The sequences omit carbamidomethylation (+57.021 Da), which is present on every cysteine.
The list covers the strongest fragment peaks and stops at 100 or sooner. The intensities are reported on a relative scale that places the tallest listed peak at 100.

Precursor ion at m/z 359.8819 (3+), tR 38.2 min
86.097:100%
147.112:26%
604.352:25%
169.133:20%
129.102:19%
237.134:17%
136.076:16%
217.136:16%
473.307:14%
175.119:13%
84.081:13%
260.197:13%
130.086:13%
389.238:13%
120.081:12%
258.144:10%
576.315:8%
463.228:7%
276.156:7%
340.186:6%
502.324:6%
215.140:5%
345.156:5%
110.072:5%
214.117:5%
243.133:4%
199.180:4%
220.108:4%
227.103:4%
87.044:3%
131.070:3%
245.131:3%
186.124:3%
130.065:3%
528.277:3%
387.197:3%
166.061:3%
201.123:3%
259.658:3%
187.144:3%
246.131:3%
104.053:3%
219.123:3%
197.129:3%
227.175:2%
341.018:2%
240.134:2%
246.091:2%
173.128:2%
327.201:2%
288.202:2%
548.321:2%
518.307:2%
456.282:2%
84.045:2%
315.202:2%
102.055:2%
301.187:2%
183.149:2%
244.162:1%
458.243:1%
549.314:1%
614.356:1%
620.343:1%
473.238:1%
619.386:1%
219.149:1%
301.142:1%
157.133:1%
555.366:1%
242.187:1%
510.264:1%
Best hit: VHPELLIEK
Confidence: high
Mass error: +0.8 ppm
Intensity explained: 55%
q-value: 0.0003
Source protein: HEAT repeat-containing protein 2 (100124160, A0A7M7LV92)
Organism: Nasonia vitripennis
Explained peaks: 86.097 immonium L/I, 147.112 y1, 129.102 y1-H2O, 237.134 b2, 84.081 immonium K-NH3, 130.086 y1-NH3, 389.238 y3, 258.144 y2-H2O, 576.315 b5, 463.228 b4, 276.156 y2, 340.186 PEL internal, 502.324 y4, 215.140 EL-CO internal, 110.072 immonium H, 243.133 EL internal, 199.180 LL-CO internal, 227.103 PE internal, 219.123 b2-H2O, 227.175 LL internal, 548.321 a5, 84.045 immonium E-H2O, 102.055 immonium E

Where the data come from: Source organism: Nasonia vitripennis. Peptides were produced with trypsin as the protease. Recorded on Q Exactive HF.